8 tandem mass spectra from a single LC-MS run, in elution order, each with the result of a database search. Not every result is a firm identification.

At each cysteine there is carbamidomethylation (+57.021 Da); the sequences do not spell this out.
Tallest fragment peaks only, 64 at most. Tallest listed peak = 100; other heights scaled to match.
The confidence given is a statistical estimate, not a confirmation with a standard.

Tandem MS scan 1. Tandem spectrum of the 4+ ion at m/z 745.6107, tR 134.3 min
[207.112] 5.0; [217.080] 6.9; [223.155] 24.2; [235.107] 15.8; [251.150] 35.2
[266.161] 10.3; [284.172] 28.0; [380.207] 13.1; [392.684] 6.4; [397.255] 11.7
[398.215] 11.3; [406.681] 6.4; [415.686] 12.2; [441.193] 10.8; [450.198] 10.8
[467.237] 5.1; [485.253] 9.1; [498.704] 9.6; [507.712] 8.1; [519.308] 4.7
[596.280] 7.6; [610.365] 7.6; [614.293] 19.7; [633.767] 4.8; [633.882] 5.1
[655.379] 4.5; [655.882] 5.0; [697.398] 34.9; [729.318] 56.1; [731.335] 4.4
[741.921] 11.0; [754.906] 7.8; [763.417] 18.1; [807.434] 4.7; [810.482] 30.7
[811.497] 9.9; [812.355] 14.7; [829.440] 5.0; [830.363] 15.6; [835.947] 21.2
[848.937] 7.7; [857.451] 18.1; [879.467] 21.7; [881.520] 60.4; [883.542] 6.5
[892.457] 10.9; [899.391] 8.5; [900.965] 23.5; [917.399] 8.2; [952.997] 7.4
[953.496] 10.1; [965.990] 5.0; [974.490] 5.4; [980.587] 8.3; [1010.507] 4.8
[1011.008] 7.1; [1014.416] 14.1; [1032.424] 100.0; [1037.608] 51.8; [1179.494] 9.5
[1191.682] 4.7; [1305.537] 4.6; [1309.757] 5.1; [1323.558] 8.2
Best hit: HIFSEDTSDFSGMSETK[Carbamyl]GVALSNVIHK
Certainty: confident, 99%
PTMs: carbamylation on K17 | Molecular formula: C128H199N35O45S | Species: Homo sapiens | Measured neutral mass: 2978.414 Da
Peak identities:
[207.112] 5.0 (int. FS-CO); [217.080] 6.9 (int. SE); [223.155] 24.2 (a2); [235.107] 15.8 (int. FS); [251.150] 35.2 (b2)
[266.161] 10.3 (y2-H2O); [284.172] 28.0 (y2); [380.207] 13.1 (b3-H2O); [392.684] 6.4 (?); [397.255] 11.7 (y3)
[398.215] 11.3 (b3); [406.681] 6.4 (b7-H2O^2); [415.686] 12.2 (b7^2); [441.193] 10.8 (?); [450.198] 10.8 (b8-H2O^2)
[467.237] 5.1 (b4-H2O); [485.253] 9.1 (b4); [498.704] 9.6 (?); [507.712] 8.1 (b9-H2O^2); [519.308] 4.7 (y10^2)
[596.280] 7.6 (b5-H2O); [610.365] 7.6 (y5); [614.293] 19.7 (b5); [633.767] 4.8 (b11^2); [633.882] 5.1 (?)
[655.379] 4.5 (y12^2); [655.882] 5.0 (y12^2 13C); [697.398] 34.9 (y6); [729.318] 56.1 (b6); [731.335] 4.4 (?)
[741.921] 11.0 (?); [754.906] 7.8 (y14-NH3^2); [763.417] 18.1 (y14^2); [807.434] 4.7 (?); [810.482] 30.7 (y7)
[811.497] 9.9 (?); [812.355] 14.7 (b7-H2O); [829.440] 5.0 (?); [830.363] 15.6 (b7); [835.947] 21.2 (?)
[848.937] 7.7 (y16-NH3^2); [857.451] 18.1 (y16^2); [879.467] 21.7 (?); [881.520] 60.4 (y8); [883.542] 6.5 (?)
[892.457] 10.9 (y17-NH3^2); [899.391] 8.5 (b8-H2O); [900.965] 23.5 (y17^2); [917.399] 8.2 (b8); [952.997] 7.4 (?)
[953.496] 10.1 (?); [965.990] 5.0 (y18-NH3^2); [974.490] 5.4 (?); [980.587] 8.3 (y9); [1010.507] 4.8 (?)
[1011.008] 7.1 (?); [1014.416] 14.1 (b9-H2O); [1032.424] 100.0 (b9); [1037.608] 51.8 (y10); [1179.494] 9.5 (b10)
[1191.682] 4.7 (y11-NH3); [1305.537] 4.6 (b12-H2O); [1309.757] 5.1 (y12); [1323.558] 8.2 (b12)

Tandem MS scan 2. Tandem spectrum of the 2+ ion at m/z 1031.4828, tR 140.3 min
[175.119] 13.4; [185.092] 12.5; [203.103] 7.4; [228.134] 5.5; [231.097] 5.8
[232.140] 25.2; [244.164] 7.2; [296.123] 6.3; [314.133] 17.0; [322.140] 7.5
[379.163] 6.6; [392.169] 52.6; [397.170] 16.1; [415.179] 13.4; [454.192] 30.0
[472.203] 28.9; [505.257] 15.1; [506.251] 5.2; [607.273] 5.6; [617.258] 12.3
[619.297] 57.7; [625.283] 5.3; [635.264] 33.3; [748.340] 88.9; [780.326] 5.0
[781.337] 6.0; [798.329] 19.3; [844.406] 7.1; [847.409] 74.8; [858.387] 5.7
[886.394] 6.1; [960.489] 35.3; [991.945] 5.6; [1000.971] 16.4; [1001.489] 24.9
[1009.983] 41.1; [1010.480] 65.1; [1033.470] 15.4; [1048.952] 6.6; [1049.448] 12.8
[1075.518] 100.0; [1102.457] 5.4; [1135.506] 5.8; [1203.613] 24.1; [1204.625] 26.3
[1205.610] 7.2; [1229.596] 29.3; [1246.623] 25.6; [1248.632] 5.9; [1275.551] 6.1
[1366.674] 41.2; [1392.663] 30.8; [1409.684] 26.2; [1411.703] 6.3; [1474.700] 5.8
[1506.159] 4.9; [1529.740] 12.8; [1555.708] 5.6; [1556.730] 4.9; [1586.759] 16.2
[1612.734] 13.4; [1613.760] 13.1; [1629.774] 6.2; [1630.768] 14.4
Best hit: ETTTGYYK[Carbamyl]DIVENICGR
Certainty: confident, 99%
PTMs: carbamylation on K8 | Molecular formula: C87H136N24O32S | Species: Homo sapiens | Measured neutral mass: 2060.951 Da
Peak identities:
[175.119] 13.4 (y1); [185.092] 12.5 (?); [203.103] 7.4 (a2); [228.134] 5.5 (int. NI); [231.097] 5.8 (b2)
[232.140] 25.2 (y2); [244.164] 7.2 (?); [296.123] 6.3 (?); [314.133] 17.0 (b3-H2O); [322.140] 7.5 (int. TGY)
[379.163] 6.6 (?); [392.169] 52.6 (y3); [397.170] 16.1 (?); [415.179] 13.4 (b4-H2O); [454.192] 30.0 (?)
[472.203] 28.9 (b5-H2O); [505.257] 15.1 (y4); [506.251] 5.2 (?); [607.273] 5.6 (?); [617.258] 12.3 (?)
[619.297] 57.7 (y5); [625.283] 5.3 (?); [635.264] 33.3 (b6-H2O); [748.340] 88.9 (y6); [780.326] 5.0 (?)
[781.337] 6.0 (?); [798.329] 19.3 (b7-H2O); [844.406] 7.1 (?); [847.409] 74.8 (y7); [858.387] 5.7 (?)
[886.394] 6.1 (?); [960.489] 35.3 (y8); [991.945] 5.6 (?); [1000.971] 16.4 (?); [1001.489] 24.9 (?)
[1009.983] 41.1 (?); [1010.480] 65.1 (?); [1033.470] 15.4 (?); [1048.952] 6.6 (?); [1049.448] 12.8 (?)
[1075.518] 100.0 (y9); [1102.457] 5.4 (b9); [1135.506] 5.8 (?); [1203.613] 24.1 (?); [1204.625] 26.3 (?)
[1205.610] 7.2 (?); [1229.596] 29.3 (y10-NH3); [1246.623] 25.6 (y10); [1248.632] 5.9 (?); [1275.551] 6.1 (?)
[1366.674] 41.2 (?); [1392.663] 30.8 (y11-NH3); [1409.684] 26.2 (y11); [1411.703] 6.3 (?); [1474.700] 5.8 (?)
[1506.159] 4.9 (?); [1529.740] 12.8 (?); [1555.708] 5.6 (y12-NH3); [1556.730] 4.9 (?); [1586.759] 16.2 (?)
[1612.734] 13.4 (y13-NH3); [1613.760] 13.1 (?); [1629.774] 6.2 (y13); [1630.768] 14.4 (?)

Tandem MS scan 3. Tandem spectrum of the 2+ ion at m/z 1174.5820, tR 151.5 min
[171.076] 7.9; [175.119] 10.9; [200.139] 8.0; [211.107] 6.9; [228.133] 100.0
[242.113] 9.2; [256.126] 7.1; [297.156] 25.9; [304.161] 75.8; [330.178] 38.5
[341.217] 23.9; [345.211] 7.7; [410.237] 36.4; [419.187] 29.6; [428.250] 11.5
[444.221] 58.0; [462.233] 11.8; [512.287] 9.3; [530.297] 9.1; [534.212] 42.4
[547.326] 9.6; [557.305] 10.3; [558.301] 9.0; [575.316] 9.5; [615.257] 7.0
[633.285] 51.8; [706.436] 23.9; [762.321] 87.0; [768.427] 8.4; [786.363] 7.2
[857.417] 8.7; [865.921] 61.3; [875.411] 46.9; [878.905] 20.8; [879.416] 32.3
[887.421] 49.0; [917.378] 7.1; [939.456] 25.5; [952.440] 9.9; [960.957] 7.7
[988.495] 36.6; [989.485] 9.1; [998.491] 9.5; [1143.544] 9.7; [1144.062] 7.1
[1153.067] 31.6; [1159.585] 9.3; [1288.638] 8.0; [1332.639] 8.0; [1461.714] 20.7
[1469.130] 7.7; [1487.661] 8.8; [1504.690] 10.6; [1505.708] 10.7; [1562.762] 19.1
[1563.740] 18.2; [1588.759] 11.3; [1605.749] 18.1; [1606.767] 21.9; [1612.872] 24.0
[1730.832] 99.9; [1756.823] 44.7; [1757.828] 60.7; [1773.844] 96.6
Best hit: LNISFPATGCQK[Carbamyl]LIEVDDER
Certainty: confident, 99%
PTMs: carbamylation on K12 | Molecular formula: C100H162N28O35S | Species: Homo sapiens | Measured neutral mass: 2347.149 Da
Peak identities:
[171.076] 7.9 (?); [175.119] 10.9 (y1); [200.139] 8.0 (a2); [211.107] 6.9 (b2-NH3); [228.133] 100.0 (b2)
[242.113] 9.2 (?); [256.126] 7.1 (?); [297.156] 25.9 (?); [304.161] 75.8 (y2); [330.178] 38.5 (?)
[341.217] 23.9 (b3); [345.211] 7.7 (?); [410.237] 36.4 (b4-H2O); [419.187] 29.6 (y3); [428.250] 11.5 (b4)
[444.221] 58.0 (?); [462.233] 11.8 (int. NISF); [512.287] 9.3 (?); [530.297] 9.1 (?); [534.212] 42.4 (y4)
[547.326] 9.6 (a5); [557.305] 10.3 (b5-H2O); [558.301] 9.0 (?); [575.316] 9.5 (b5); [615.257] 7.0 (int. PATGCQ)
[633.285] 51.8 (y5); [706.436] 23.9 (?); [762.321] 87.0 (y6); [768.427] 8.4 (?); [786.363] 7.2 (?)
[857.417] 8.7 (?); [865.921] 61.3 (?); [875.411] 46.9 (y7); [878.905] 20.8 (y15-NH3^2); [879.416] 32.3 (?)
[887.421] 49.0 (y15^2); [917.378] 7.1 (?); [939.456] 25.5 (?); [952.440] 9.9 (y16-NH3^2); [960.957] 7.7 (y16^2)
[988.495] 36.6 (y8); [989.485] 9.1 (?); [998.491] 9.5 (?); [1143.544] 9.7 (?); [1144.062] 7.1 (?)
[1153.067] 31.6 (?); [1159.585] 9.3 (y9); [1288.638] 8.0 (?); [1332.639] 8.0 (?); [1461.714] 20.7 (?)
[1469.130] 7.7 (?); [1487.661] 8.8 (y12-NH3); [1504.690] 10.6 (y12); [1505.708] 10.7 (?); [1562.762] 19.1 (?)
[1563.740] 18.2 (?); [1588.759] 11.3 (?); [1605.749] 18.1 (y13); [1606.767] 21.9 (?); [1612.872] 24.0 (?)
[1730.832] 99.9 (?); [1756.823] 44.7 (y15-NH3); [1757.828] 60.7 (y15-NH3 13C); [1773.844] 96.6 (y15)

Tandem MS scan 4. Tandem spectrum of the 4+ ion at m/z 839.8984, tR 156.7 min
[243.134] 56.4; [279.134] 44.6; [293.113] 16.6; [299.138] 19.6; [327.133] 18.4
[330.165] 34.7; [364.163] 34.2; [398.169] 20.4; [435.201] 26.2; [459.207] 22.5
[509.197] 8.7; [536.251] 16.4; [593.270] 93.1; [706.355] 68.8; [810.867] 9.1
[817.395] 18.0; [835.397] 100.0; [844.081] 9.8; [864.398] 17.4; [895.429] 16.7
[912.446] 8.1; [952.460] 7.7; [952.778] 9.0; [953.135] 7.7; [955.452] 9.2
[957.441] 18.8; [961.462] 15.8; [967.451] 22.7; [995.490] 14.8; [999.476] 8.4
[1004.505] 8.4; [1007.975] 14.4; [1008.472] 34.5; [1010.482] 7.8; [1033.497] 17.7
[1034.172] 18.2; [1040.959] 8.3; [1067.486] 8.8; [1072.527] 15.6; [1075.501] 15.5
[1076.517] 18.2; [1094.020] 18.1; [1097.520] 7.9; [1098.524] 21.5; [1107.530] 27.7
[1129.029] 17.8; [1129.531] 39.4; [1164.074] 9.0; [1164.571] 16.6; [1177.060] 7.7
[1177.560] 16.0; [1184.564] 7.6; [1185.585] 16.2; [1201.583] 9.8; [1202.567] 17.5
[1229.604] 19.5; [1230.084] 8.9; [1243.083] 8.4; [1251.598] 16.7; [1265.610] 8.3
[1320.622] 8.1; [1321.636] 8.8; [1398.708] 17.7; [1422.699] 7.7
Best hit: [Carbamyl]-SEIEYYAMLAKTGVHHYSGNNIELGTACGK
Certainty: likely, 75%
Could also be: SEIEYYAMLAK[Carbamyl]TGVHHYSGNNIELGTACGK - unlikely, 20%
Too few site-determining ions to place the modification firmly.
Species: Homo sapiens | Measured neutral mass: 3355.564 Da
Peak identities (best match):
[243.134] 56.4 (int. EI); [279.134] 44.6 (?); [293.113] 16.6 (int. EY); [299.138] 19.6 (int. YY-CO); [327.133] 18.4 (int. YY)
[330.165] 34.7 (?); [364.163] 34.2 (y3); [398.169] 20.4 (int. YYA); [435.201] 26.2 (y4); [459.207] 22.5 (?)
[509.197] 8.7 (?); [536.251] 16.4 (y5); [593.270] 93.1 (y6); [706.355] 68.8 (y7); [810.867] 9.1 (y15^2)
[817.395] 18.0 (y8-H2O); [835.397] 100.0 (y8); [844.081] 9.8 (?); [864.398] 17.4 (?); [895.429] 16.7 (?)
[912.446] 8.1 (?); [952.460] 7.7 (y26^3); [952.778] 9.0 (?); [953.135] 7.7 (?); [955.452] 9.2 (?)
[957.441] 18.8 (y18^2); [961.462] 15.8 (?); [967.451] 22.7 (?); [995.490] 14.8 (?); [999.476] 8.4 (?)
[1004.505] 8.4 (?); [1007.975] 14.4 (y19^2); [1008.472] 34.5 (?); [1010.482] 7.8 (b17-NH3^2); [1033.497] 17.7 (?)
[1034.172] 18.2 (?); [1040.959] 8.3 (?); [1067.486] 8.8 (?); [1072.527] 15.6 (?); [1075.501] 15.5 (?)
[1076.517] 18.2 (?); [1094.020] 18.1 (?); [1097.520] 7.9 (?); [1098.524] 21.5 (y21-H2O^2); [1107.530] 27.7 (y21^2)
[1129.029] 17.8 (?); [1129.531] 39.4 (?); [1164.074] 9.0 (y22^2); [1164.571] 16.6 (y22^2 13C); [1177.060] 7.7 (?)
[1177.560] 16.0 (?); [1184.564] 7.6 (?); [1185.585] 16.2 (?); [1201.583] 9.8 (?); [1202.567] 17.5 (?)
[1229.604] 19.5 (y23^2); [1230.084] 8.9 (?); [1243.083] 8.4 (?); [1251.598] 16.7 (?); [1265.610] 8.3 (?)
[1320.622] 8.1 (y13); [1321.636] 8.8 (y13 13C); [1398.708] 17.7 (?); [1422.699] 7.7 (?)

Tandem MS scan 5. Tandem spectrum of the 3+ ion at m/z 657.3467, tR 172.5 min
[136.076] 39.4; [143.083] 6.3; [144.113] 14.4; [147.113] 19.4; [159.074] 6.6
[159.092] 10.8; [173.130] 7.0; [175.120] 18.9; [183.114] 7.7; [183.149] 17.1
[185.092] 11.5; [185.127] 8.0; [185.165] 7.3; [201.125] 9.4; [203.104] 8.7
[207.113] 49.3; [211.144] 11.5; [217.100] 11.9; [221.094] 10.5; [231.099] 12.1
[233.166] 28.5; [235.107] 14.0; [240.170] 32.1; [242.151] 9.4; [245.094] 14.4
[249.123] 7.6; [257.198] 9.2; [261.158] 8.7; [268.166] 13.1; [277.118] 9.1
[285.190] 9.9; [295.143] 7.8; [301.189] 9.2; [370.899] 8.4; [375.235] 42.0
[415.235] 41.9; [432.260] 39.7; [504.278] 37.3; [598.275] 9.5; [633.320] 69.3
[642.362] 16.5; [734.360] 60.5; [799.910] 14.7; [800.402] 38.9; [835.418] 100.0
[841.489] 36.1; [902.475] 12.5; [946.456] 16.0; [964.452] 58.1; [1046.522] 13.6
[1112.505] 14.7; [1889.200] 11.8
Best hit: [Carbamyl]-KLFIGGLSFETTEESLR
Certainty: confident, 99%
PTMs: carbamylation on the N-terminus | Molecular formula: C88H140N22O29 | Species: Homo sapiens | Measured neutral mass: 1969.018 Da
Peak identities:
[136.076] 39.4 (?); [143.083] 6.3 (?); [144.113] 14.4 (a1); [147.113] 19.4 (?); [159.074] 6.6 (?)
[159.092] 10.8 (?); [173.130] 7.0 (int. LS-CO); [175.120] 18.9 (y1); [183.114] 7.7 (int. LS-H2O); [183.149] 17.1 (?)
[185.092] 11.5 (int. TT-H2O); [185.127] 8.0 (?); [185.165] 7.3 (?); [201.125] 9.4 (int. LS); [203.104] 8.7 (int. TT)
[207.113] 49.3 (int. SF-CO); [211.144] 11.5 (?); [217.100] 11.9 (?); [221.094] 10.5 (?); [231.099] 12.1 (int. ET)
[233.166] 28.5 (int. LF-CO); [235.107] 14.0 (int. SF); [240.170] 32.1 (?); [242.151] 9.4 (?); [245.094] 14.4 (?)
[249.123] 7.6 (int. FE-CO); [257.198] 9.2 (a2); [261.158] 8.7 (int. LF); [268.166] 13.1 (b2-NH3); [277.118] 9.1 (int. FE)
[285.190] 9.9 (b2); [295.143] 7.8 (?); [301.189] 9.2 (?); [370.899] 8.4 (?); [375.235] 42.0 (y3)
[415.235] 41.9 (b3-NH3); [432.260] 39.7 (b3); [504.278] 37.3 (y4); [598.275] 9.5 (?); [633.320] 69.3 (y5)
[642.362] 16.5 (b6-NH3); [734.360] 60.5 (y6); [799.910] 14.7 (?); [800.402] 38.9 (?); [835.418] 100.0 (y7)
[841.489] 36.1 (b8-H2O); [902.475] 12.5 (?); [946.456] 16.0 (y8-H2O); [964.452] 58.1 (y8); [1046.522] 13.6 (?)
[1112.505] 14.7 (?); [1889.200] 11.8 (?)

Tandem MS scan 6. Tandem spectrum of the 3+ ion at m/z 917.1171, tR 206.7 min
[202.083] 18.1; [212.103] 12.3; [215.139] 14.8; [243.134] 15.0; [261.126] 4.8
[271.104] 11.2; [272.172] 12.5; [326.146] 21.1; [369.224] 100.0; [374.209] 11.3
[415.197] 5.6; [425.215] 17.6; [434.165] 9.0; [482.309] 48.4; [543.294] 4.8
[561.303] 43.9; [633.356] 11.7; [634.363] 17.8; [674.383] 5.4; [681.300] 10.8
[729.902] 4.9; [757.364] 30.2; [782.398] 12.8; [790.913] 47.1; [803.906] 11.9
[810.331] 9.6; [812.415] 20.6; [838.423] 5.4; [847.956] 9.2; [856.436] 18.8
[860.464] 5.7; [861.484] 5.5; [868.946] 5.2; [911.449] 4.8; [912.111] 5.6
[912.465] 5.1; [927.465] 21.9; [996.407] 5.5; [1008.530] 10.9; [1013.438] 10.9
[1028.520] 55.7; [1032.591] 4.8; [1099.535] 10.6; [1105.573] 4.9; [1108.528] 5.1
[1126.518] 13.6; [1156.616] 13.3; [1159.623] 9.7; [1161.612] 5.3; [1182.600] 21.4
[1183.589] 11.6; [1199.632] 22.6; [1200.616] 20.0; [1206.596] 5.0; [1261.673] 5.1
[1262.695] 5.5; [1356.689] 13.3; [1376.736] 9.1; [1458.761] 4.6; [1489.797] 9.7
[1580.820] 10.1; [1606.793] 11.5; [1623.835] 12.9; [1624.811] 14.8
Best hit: NSSYFVEWIPNNVK[Carbamyl]TAVCDIPPR
Certainty: confident, 99%
PTMs: carbamylation on K14 | Molecular formula: C123H185N33O37S | Measured neutral mass: 2748.329 Da
Peak identities:
[202.083] 18.1 (b2); [212.103] 12.3 (int. PN); [215.139] 14.8 (?); [243.134] 15.0 (?); [261.126] 4.8 (?)
[271.104] 11.2 (b3-H2O); [272.172] 12.5 (y2); [326.146] 21.1 (int. PNN); [369.224] 100.0 (y3); [374.209] 11.3 (?)
[415.197] 5.6 (int. VEW); [425.215] 17.6 (int. PNNV); [434.165] 9.0 (b4-H2O); [482.309] 48.4 (y4); [543.294] 4.8 (?)
[561.303] 43.9 (?); [633.356] 11.7 (?); [634.363] 17.8 (?); [674.383] 5.4 (?); [681.300] 10.8 (?)
[729.902] 4.9 (?); [757.364] 30.2 (y6); [782.398] 12.8 (?); [790.913] 47.1 (?); [803.906] 11.9 (y14-NH3^2)
[810.331] 9.6 (b7-NH3); [812.415] 20.6 (y14^2); [838.423] 5.4 (y7-H2O); [847.956] 9.2 (?); [856.436] 18.8 (y7)
[860.464] 5.7 (?); [861.484] 5.5 (?); [868.946] 5.2 (?); [911.449] 4.8 (precursor-NH3^3); [912.111] 5.6 (?)
[912.465] 5.1 (?); [927.465] 21.9 (y8); [996.407] 5.5 (b8-NH3); [1008.530] 10.9 (?); [1013.438] 10.9 (b8)
[1028.520] 55.7 (y9); [1032.591] 4.8 (?); [1099.535] 10.6 (?); [1105.573] 4.9 (?); [1108.528] 5.1 (?)
[1126.518] 13.6 (b9); [1156.616] 13.3 (?); [1159.623] 9.7 (?); [1161.612] 5.3 (?); [1182.600] 21.4 (y10-NH3)
[1183.589] 11.6 (?); [1199.632] 22.6 (y10); [1200.616] 20.0 (?); [1206.596] 5.0 (?); [1261.673] 5.1 (?)
[1262.695] 5.5 (?); [1356.689] 13.3 (?); [1376.736] 9.1 (?); [1458.761] 4.6 (?); [1489.797] 9.7 (?)
[1580.820] 10.1 (?); [1606.793] 11.5 (y14-NH3); [1623.835] 12.9 (y14); [1624.811] 14.8 (?)

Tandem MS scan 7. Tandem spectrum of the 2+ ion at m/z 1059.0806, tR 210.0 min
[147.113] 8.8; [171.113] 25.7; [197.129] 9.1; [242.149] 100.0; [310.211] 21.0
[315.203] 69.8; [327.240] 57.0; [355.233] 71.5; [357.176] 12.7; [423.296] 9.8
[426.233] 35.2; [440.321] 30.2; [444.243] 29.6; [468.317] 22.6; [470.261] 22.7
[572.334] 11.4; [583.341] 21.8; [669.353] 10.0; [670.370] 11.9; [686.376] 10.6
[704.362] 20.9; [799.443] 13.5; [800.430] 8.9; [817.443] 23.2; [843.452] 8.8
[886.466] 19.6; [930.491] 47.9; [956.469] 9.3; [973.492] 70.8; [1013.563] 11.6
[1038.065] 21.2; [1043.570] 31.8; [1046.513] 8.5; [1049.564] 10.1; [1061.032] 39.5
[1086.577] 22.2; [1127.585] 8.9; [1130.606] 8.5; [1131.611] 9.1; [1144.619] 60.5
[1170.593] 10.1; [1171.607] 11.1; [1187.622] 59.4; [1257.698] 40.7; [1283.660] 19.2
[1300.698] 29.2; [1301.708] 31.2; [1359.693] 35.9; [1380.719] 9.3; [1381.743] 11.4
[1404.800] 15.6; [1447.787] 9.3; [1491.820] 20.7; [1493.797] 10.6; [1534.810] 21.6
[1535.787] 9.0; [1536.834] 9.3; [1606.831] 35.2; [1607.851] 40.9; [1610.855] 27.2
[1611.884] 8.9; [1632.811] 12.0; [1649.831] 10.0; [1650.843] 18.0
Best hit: LGALLDSFITISEAAK[Carbamyl]EPAK
Certainty: confident, 99%
PTMs: carbamylation on K16 | Molecular formula: C95H157N23O31 | Species: Homo sapiens | Measured neutral mass: 2116.147 Da
Peak identities:
[147.113] 8.8 (y1); [171.113] 25.7 (b2); [197.129] 9.1 (?); [242.149] 100.0 (b3); [310.211] 21.0 (?)
[315.203] 69.8 (y3); [327.240] 57.0 (a4); [355.233] 71.5 (b4); [357.176] 12.7 (?); [423.296] 9.8 (?)
[426.233] 35.2 (y4-H2O); [440.321] 30.2 (a5); [444.243] 29.6 (y4); [468.317] 22.6 (b5); [470.261] 22.7 (?)
[572.334] 11.4 (?); [583.341] 21.8 (b6); [669.353] 10.0 (y6-NH3); [670.370] 11.9 (b7); [686.376] 10.6 (y6)
[704.362] 20.9 (?); [799.443] 13.5 (b8-H2O); [800.430] 8.9 (?); [817.443] 23.2 (b8); [843.452] 8.8 (?)
[886.466] 19.6 (y8); [930.491] 47.9 (?); [956.469] 9.3 (y9-NH3); [973.492] 70.8 (y9); [1013.563] 11.6 (b10-H2O)
[1038.065] 21.2 (?); [1043.570] 31.8 (?); [1046.513] 8.5 (?); [1049.564] 10.1 (?); [1061.032] 39.5 (?)
[1086.577] 22.2 (y10); [1127.585] 8.9 (?); [1130.606] 8.5 (?); [1131.611] 9.1 (?); [1144.619] 60.5 (?)
[1170.593] 10.1 (y11-NH3); [1171.607] 11.1 (?); [1187.622] 59.4 (y11); [1257.698] 40.7 (?); [1283.660] 19.2 (?)
[1300.698] 29.2 (y12); [1301.708] 31.2 (y12 13C); [1359.693] 35.9 (?); [1380.719] 9.3 (?); [1381.743] 11.4 (?)
[1404.800] 15.6 (?); [1447.787] 9.3 (y13); [1491.820] 20.7 (?); [1493.797] 10.6 (?); [1534.810] 21.6 (y14)
[1535.787] 9.0 (?); [1536.834] 9.3 (?); [1606.831] 35.2 (?); [1607.851] 40.9 (?); [1610.855] 27.2 (?)
[1611.884] 8.9 (?); [1632.811] 12.0 (y15-NH3); [1649.831] 10.0 (y15); [1650.843] 18.0 (y15 13C)

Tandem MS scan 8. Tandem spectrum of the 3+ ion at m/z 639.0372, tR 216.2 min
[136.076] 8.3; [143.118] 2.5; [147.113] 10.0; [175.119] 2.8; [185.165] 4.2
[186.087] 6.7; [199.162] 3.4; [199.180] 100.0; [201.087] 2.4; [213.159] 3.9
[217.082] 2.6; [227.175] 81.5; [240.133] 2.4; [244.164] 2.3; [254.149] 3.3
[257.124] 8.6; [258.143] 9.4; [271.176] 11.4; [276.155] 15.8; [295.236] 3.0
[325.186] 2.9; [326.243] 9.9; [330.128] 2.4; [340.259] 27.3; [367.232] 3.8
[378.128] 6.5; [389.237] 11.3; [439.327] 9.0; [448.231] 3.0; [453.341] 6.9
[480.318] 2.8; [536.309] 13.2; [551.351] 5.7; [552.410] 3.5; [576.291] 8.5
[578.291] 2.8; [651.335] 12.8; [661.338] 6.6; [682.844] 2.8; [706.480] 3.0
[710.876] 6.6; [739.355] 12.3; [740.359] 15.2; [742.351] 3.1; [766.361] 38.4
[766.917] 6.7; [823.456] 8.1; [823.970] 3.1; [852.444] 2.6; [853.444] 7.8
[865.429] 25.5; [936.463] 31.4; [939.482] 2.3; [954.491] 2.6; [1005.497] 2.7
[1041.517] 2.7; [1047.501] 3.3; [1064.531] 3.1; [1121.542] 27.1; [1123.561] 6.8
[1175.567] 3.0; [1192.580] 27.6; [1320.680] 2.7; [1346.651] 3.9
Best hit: IILLVK[Carbamyl]AGQAVDDFIEK
Certainty: probable, 95%
PTMs: carbamylation on K6 | Molecular formula: C88H147N21O26 | Species: Homo sapiens | Measured neutral mass: 1914.090 Da
Peak identities:
[136.076] 8.3 (?); [143.118] 2.5 (?); [147.113] 10.0 (y1); [175.119] 2.8 (?); [185.165] 4.2 (int. LV-CO)
[186.087] 6.7 (int. GQ); [199.162] 3.4 (?); [199.180] 100.0 (a2); [201.087] 2.4 (?); [213.159] 3.9 (int. LV)
[217.082] 2.6 (?); [227.175] 81.5 (b2); [240.133] 2.4 (?); [244.164] 2.3 (?); [254.149] 3.3 (?)
[257.124] 8.6 (int. AGQ); [258.143] 9.4 (y2-H2O); [271.176] 11.4 (int. VK[Carbamyl]); [276.155] 15.8 (y2); [295.236] 3.0 (?)
[325.186] 2.9 (?); [326.243] 9.9 (int. LLV); [330.128] 2.4 (int. VDD); [340.259] 27.3 (b3); [367.232] 3.8 (?)
[378.128] 6.5 (int. DDF); [389.237] 11.3 (y3); [439.327] 9.0 (int. ILLV); [448.231] 3.0 (?); [453.341] 6.9 (b4)
[480.318] 2.8 (?); [536.309] 13.2 (y4); [551.351] 5.7 (?); [552.410] 3.5 (b5); [576.291] 8.5 (?)
[578.291] 2.8 (?); [651.335] 12.8 (y5); [661.338] 6.6 (?); [682.844] 2.8 (?); [706.480] 3.0 (b6-NH3)
[710.876] 6.6 (?); [739.355] 12.3 (?); [740.359] 15.2 (?); [742.351] 3.1 (?); [766.361] 38.4 (y6)
[766.917] 6.7 (?); [823.456] 8.1 (?); [823.970] 3.1 (?); [852.444] 2.6 (?); [853.444] 7.8 (?)
[865.429] 25.5 (y7); [936.463] 31.4 (y8); [939.482] 2.3 (?); [954.491] 2.6 (?); [1005.497] 2.7 (?)
[1041.517] 2.7 (?); [1047.501] 3.3 (y9-NH3); [1064.531] 3.1 (y9); [1121.542] 27.1 (y10); [1123.561] 6.8 (?)
[1175.567] 3.0 (y11-NH3); [1192.580] 27.6 (y11); [1320.680] 2.7 (?); [1346.651] 3.9 (y12-NH3)

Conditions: Material from Homo sapiens was analysed. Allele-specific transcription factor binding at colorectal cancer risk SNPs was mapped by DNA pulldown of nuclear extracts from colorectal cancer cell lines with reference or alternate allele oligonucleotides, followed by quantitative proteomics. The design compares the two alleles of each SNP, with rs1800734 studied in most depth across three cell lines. The sample: strain: LoVo. Proteins were cut into peptides with trypsin. Fragmentation | HCD.